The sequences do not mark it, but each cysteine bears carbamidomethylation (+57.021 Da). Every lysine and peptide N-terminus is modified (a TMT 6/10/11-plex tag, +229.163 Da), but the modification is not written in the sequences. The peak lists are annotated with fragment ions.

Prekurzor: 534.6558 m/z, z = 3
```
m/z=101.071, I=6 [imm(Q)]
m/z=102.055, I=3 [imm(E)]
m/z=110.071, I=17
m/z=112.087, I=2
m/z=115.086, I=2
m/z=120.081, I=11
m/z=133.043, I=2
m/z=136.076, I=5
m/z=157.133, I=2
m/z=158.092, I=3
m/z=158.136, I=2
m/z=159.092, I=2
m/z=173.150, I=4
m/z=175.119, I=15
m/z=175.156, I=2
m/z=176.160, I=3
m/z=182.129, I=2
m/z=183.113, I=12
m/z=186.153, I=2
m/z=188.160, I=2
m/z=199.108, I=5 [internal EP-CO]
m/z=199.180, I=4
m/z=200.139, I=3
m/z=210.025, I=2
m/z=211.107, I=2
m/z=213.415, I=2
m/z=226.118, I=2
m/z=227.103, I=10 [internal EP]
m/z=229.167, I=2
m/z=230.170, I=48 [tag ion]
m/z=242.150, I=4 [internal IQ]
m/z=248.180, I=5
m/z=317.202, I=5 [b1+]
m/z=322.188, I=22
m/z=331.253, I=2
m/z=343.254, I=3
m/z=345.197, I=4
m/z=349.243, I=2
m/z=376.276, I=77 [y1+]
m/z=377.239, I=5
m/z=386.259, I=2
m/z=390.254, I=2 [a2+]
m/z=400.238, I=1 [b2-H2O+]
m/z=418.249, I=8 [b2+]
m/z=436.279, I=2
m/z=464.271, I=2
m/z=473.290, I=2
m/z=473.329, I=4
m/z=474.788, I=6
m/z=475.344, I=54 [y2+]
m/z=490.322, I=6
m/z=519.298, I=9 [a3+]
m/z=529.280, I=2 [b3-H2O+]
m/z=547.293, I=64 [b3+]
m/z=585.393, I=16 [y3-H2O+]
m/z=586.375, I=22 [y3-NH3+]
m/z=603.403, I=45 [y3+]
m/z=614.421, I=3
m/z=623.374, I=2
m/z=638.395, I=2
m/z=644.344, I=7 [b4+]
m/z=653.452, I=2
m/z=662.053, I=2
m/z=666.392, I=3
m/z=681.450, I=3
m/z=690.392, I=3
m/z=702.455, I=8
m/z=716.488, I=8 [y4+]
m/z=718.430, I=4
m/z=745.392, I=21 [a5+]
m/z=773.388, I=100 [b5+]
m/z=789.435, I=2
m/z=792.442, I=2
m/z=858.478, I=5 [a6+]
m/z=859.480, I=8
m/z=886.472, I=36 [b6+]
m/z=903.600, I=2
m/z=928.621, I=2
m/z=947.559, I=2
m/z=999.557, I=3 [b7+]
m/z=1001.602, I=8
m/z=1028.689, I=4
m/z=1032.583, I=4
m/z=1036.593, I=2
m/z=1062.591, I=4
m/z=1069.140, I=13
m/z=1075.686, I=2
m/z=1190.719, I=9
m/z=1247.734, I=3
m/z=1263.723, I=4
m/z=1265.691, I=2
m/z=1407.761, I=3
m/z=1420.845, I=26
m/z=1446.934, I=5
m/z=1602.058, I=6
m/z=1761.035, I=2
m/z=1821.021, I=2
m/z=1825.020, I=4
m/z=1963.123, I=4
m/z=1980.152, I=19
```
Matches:
1. STEPELIQVK	very strong
Formula: C66[13C]8H126N14[15N]2O22
Monoisotopic mass: 1600.9442 Da
Mass error: +0.9 ppm
Bond coverage: 9 of 9
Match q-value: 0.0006
From protein: Neutral amino acid transporter B(0) (SLC1A5, Q15758)
Protein positions: 493-502
Taxon: Homo sapiens
Residues whose order the peaks leave open: none

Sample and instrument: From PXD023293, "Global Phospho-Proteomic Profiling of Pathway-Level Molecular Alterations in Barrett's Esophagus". Taxon: Homo sapiens. Enzyme: trypsin. Acquired on Q Exactive HF-X. Fragments with a clear isotope pattern were recalculated as singly charged ions.